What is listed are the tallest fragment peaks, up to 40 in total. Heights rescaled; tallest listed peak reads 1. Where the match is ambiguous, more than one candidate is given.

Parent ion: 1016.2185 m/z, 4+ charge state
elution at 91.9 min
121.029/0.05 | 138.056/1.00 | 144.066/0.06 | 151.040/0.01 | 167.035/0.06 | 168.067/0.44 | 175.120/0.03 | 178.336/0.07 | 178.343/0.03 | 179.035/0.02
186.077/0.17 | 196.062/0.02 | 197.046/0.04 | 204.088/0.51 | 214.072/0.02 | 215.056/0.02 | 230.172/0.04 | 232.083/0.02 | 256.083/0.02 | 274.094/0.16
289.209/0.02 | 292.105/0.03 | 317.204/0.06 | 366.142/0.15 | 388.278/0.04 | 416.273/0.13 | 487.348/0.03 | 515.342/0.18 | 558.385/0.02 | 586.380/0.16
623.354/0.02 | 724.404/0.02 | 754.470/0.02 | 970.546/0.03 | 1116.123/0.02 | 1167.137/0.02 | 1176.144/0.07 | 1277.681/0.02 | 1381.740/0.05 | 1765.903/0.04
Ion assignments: {"y1": 175.120, "y5": 623.354, "y6": 724.404, "b1": 317.204, "b2": 416.273, "b3": 515.342, "b4": 586.380, "b6": 754.470, "b8": 970.546, "a1": 289.209, "a2": 388.278, "a3": 487.348, "a4": 558.385, "oxonium HexNAc fragment": 138.056, "oxonium HexNAc fragment": 144.066, "oxonium HexNAc-2H2O": 168.067, "oxonium HexNAc-H2O": 186.077, "oxonium HexNAc": 204.088, "oxonium NeuAc-H2O": 274.094, "oxonium NeuAc": 292.105, "oxonium HexHexNAc": 366.142, "Y1++": 1176.144, "Y2++": 1277.681, "whole tag": 230.172}
Proposed peptide: [+229.1629]-SVVAPATDGGLN[+1913.6770]LTSTFLR
Conf.: probable
Mods: a TMT 6/10/11-plex tag on the N-terminus and an N-glycan of composition HexNAc4Hex5NeuAc1 on N12
Elemental formula: C165[13C]4H278N29[15N]O83
Matched intensity: 87%
Protein: Prostaglandin-H2 D-isomerase (PTGDS, P41222)
Precursor neutral mass: 4060.845 Da
Stretches of unproven order: P5-A6, T7-D8, G9-L13, S15-L18

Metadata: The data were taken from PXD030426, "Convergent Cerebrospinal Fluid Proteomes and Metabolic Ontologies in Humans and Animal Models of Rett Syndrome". The study covers Homo sapiens and Rattus norvegicus. The protease used was trypsin. Fragment spectra were generated by HCD and measured on Orbitrap Fusion Lumos.